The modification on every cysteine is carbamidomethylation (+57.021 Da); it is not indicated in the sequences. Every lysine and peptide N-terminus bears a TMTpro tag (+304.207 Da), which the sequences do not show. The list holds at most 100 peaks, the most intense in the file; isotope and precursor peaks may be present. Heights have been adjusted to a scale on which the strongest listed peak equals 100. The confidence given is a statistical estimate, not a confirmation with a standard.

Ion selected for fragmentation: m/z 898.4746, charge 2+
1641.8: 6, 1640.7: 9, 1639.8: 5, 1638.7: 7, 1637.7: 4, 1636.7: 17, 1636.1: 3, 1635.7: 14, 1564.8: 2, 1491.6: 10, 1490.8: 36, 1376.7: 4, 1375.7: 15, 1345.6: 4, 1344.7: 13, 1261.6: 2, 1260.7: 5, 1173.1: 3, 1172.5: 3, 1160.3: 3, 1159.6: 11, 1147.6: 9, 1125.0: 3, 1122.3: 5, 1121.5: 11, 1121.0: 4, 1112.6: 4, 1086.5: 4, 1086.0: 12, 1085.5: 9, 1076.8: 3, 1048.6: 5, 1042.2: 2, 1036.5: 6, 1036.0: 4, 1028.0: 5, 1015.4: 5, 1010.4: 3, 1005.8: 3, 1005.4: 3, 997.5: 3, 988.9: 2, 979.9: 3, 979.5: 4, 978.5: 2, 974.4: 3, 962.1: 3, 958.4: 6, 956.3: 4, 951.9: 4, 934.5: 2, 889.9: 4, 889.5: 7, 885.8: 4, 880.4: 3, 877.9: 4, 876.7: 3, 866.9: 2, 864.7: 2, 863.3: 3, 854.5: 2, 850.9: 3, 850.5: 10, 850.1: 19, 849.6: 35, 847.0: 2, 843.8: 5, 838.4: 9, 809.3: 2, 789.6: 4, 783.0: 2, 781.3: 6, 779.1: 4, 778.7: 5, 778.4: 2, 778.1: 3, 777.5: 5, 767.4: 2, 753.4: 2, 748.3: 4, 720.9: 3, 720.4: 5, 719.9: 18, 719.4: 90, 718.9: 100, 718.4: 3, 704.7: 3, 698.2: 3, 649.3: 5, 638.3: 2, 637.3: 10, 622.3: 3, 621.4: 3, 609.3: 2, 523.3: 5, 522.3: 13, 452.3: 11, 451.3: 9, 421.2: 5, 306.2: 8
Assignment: FGQGSGPIVLDDMR
Match confidence: secure, 99%
Calculated monoisotopic mass: 1794.9259 Da | Explained intensity: 26% | Bonds covered: 9 of 13 | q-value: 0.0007 | Source protein: SRCR domain-containing protein (F7HD93) | Residues: 162-175 | Protein's organism: Macaca mulatta | Neutral mass: 1794.935 Da
Fragment matches: y2 306.2 | y3 421.2 | b1 452.3 | a3 609.3 | b3 637.3 | b3 isotope 638.3 | y5 649.3 | y6 748.3 | a5 753.4 | b5 781.3 | b6 838.4 | parent-H2O++ 889.5 | y9-H2O 997.5 | y9 1015.4 | b8 1048.6 | y10-NH3 1085.5 | b9 1147.6 | y11 1159.6 | b10 1260.7 | b10 isotope 1261.6 | y13 1344.7 | y13 isotope 1345.6 | b11 1375.7 | b11 isotope 1376.7 | b12 1490.8 | b12 isotope 1491.6

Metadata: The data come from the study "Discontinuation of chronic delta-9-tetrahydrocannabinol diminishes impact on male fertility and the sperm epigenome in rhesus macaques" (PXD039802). Organism: Macaca mulatta. Recorded for this sample: run type: fraction series; material: seminal fluid; mixed conditions: pre-THC, moderate THC, heavy THC and post-discontinuation samples plus pooled reference. Proteins were cut into peptides with trypsin. Note that the instrument was Orbitrap Fusion. Fragment m/z values are accurate only to about 0.5.